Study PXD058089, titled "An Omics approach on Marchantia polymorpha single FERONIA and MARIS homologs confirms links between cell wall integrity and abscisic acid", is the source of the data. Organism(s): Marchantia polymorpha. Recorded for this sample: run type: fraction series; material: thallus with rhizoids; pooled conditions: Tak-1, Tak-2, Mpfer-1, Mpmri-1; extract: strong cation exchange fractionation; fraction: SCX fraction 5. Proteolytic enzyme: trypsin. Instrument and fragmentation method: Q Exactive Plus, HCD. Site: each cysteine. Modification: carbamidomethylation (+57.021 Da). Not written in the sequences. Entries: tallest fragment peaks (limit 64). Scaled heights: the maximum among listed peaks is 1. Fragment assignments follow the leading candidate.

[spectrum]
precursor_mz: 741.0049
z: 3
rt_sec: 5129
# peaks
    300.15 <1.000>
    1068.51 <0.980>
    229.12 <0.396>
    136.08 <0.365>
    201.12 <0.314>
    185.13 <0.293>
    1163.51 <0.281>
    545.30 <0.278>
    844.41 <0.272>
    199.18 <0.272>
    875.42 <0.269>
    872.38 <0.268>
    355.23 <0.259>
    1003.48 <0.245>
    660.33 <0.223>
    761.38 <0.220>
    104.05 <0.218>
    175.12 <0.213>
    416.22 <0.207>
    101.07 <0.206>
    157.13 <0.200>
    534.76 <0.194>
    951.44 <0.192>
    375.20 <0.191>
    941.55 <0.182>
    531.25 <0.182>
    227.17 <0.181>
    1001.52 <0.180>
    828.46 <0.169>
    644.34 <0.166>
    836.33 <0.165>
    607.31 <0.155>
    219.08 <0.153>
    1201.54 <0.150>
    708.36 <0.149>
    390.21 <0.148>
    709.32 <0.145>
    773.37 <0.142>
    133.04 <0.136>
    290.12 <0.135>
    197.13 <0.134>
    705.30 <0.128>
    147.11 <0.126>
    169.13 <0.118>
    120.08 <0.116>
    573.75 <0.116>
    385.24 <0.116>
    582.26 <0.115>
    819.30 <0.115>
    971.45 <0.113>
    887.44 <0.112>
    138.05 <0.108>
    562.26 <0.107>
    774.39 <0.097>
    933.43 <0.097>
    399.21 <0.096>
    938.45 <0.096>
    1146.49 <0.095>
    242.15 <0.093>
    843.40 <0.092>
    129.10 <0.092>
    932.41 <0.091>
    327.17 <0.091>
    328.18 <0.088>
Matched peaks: 147.11 [y1 +K]; 607.31 [y5]; 708.36 [y6 +T]; 951.44 [y8 +DQ]; 1201.54 [y10 +SY]; 219.08 [b2 +AM(+15.99)]; 290.12 [b3 +A]; 705.30 [b7]; 129.10 [y1-18]; 390.21 [y3-17]; 933.43 [y8-18]; 101.07 [immonium Q]; 104.05 [immonium M]; 136.08 [immonium Y]
What it could be:
1. AM(+15.99)ALNMGMLASYDQTAEM(+15.99)LK: 0.90
Elemental formula: C92H153N23O32S4 | Theoretical neutral mass: 2219.9935 Da | Error: -0.3 ppm | Intensity explained: 18% | Bonds covered: 8 of 19 | Precursor neutral mass: 2219.993 Da | Order taken from the database: A1-M2, L4-G7, M8-A10, S11-Y12, D13-Q14, A16-L19